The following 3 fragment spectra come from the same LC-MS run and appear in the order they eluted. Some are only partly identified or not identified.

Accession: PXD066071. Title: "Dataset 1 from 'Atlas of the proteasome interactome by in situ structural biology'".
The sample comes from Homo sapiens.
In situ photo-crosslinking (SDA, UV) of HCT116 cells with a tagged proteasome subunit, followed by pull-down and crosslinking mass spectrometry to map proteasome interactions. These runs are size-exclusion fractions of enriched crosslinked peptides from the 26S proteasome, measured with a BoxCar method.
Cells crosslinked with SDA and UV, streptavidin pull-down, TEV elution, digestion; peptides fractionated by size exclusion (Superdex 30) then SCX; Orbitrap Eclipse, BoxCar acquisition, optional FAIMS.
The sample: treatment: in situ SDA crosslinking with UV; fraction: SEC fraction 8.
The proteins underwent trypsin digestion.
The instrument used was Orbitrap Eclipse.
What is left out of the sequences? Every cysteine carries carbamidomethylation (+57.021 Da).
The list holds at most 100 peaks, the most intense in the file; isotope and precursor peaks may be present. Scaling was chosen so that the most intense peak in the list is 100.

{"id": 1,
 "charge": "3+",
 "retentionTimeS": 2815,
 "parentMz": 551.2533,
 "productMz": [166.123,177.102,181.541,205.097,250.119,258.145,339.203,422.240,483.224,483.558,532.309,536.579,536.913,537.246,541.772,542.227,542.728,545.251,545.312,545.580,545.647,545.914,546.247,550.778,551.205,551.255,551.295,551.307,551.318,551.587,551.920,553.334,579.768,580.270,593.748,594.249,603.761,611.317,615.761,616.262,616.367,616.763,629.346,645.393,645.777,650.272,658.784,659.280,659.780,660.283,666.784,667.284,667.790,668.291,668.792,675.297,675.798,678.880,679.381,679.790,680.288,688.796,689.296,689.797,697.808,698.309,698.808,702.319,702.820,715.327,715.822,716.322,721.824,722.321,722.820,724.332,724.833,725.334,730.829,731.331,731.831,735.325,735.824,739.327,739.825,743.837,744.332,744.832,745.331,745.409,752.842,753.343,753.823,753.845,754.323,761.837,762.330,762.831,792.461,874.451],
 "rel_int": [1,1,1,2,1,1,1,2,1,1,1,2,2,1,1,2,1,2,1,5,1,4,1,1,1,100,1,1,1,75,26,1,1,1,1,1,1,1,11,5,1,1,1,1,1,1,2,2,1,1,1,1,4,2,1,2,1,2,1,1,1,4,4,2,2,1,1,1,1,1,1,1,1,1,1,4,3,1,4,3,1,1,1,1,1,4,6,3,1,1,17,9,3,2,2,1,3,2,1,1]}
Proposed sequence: none found

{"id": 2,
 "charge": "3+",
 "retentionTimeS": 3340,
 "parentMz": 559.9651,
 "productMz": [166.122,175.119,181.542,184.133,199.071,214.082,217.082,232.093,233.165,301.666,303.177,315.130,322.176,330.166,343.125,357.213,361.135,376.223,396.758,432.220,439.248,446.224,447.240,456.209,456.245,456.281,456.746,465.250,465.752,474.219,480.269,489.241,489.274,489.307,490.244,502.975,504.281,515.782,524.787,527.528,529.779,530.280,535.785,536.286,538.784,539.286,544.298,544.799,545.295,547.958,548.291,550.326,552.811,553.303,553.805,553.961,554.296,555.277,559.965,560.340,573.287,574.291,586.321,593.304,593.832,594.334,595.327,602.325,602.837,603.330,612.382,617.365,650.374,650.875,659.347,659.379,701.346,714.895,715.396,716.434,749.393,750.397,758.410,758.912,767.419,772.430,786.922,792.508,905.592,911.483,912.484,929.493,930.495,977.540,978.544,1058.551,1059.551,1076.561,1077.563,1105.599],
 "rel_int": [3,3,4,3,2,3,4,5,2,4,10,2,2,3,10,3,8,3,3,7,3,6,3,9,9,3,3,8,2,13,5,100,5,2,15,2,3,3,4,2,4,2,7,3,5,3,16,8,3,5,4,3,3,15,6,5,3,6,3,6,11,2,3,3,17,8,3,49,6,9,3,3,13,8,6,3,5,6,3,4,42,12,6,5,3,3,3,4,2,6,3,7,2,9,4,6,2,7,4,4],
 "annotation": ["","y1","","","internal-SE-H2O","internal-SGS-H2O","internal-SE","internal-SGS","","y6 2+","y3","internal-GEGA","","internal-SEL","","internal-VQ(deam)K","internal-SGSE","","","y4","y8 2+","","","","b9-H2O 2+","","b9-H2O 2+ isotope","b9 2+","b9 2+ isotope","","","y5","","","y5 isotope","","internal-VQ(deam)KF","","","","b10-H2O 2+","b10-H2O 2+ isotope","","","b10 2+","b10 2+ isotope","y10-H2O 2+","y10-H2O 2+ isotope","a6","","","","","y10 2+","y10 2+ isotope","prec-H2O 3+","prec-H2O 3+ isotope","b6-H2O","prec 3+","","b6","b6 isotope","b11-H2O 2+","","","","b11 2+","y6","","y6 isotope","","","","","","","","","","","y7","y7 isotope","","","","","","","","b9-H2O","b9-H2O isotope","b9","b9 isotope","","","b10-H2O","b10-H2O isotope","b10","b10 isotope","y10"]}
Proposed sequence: VSGSELVQ(deam)KFIGEGAR (fairly confident)

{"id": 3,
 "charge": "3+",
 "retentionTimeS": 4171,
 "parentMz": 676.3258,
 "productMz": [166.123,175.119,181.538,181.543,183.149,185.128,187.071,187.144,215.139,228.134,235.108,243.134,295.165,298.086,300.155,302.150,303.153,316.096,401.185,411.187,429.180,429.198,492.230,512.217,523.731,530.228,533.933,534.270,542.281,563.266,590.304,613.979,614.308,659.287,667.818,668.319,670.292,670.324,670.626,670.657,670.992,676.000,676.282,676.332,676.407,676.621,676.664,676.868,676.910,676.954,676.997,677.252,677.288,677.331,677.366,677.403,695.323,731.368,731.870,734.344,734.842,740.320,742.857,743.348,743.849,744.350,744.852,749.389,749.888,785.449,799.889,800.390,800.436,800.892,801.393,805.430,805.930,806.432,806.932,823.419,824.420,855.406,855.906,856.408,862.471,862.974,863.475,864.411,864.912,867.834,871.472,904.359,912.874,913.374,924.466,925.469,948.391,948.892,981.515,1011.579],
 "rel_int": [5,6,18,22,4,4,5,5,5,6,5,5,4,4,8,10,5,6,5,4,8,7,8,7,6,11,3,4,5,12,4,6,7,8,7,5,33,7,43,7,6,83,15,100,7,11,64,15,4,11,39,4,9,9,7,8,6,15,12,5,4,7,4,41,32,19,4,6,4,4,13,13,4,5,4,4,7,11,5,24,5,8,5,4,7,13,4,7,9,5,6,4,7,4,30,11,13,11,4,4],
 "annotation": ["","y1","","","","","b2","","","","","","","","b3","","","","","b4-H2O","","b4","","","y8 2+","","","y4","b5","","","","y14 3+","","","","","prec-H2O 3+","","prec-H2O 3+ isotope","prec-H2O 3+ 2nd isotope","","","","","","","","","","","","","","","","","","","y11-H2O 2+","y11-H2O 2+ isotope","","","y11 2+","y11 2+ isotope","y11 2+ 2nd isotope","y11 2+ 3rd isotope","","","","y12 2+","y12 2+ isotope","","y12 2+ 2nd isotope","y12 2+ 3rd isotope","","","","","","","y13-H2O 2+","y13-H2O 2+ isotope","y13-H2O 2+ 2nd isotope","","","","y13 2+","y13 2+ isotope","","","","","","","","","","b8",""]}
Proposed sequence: ADLELPWRPLYDMVER with an aluminium ion in place of three protons (+23.958 Da); the site is not settled (fairly confident)